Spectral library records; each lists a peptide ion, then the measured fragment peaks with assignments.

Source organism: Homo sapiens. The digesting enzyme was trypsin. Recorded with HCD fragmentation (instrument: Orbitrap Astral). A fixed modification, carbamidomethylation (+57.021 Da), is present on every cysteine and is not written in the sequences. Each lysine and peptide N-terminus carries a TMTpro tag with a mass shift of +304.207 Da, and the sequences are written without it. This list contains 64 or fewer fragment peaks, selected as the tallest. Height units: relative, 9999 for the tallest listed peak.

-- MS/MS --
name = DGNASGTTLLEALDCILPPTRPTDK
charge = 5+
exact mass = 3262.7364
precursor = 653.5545
120.080[298];
230.169[327];
243.133[204] LE internal;
246.127[267];
298.140[357];
358.191[279];
366.184[505];
389.150[366] LDC internal;
405.902[210] y8 3+;
406.238[315] y8 3+ 13C;
420.240[375] b1;
427.253[265] LLEA internal;
445.218[340];
451.320[728] y1;
454.227[196];
472.742[211];
473.587[205];
486.740[1034];
495.742[893];
524.919[242];
529.285[191];
530.780[191];
543.770[321];
552.287[726];
558.353[200];
559.826[1133] y7 2+;
591.305[926] b3;
599.346[203] y8-H2O 2+;
599.851[298] y8-H2O 2+ 13C;
607.350[237];
608.353[9999] y8 2+;
626.672[189];
627.997[257];
662.344[575] b4;
664.895[1878] y9 2+;
673.346[294];
678.836[327];
700.371[240];
708.865[518];
715.393[291];
715.429[472];
723.344[193];
749.373[356] b5;
752.756[286] y17 3+;
764.455[393];
765.390[446];
782.802[212];
801.451[361] y11 2+;
806.397[190] b6;
858.963[641] y12 2+;
864.122[246];
889.433[328] b7-H2O;
915.508[228] y13 2+;
951.051[220];
951.525[388];
990.486[316] b8-H2O;
1055.570[241];
1059.580[224];
1061.591[317];
1069.910[195];
1094.073[225];
1094.247[443];
1094.284[362];
1116.542[200]
ID confidence: very high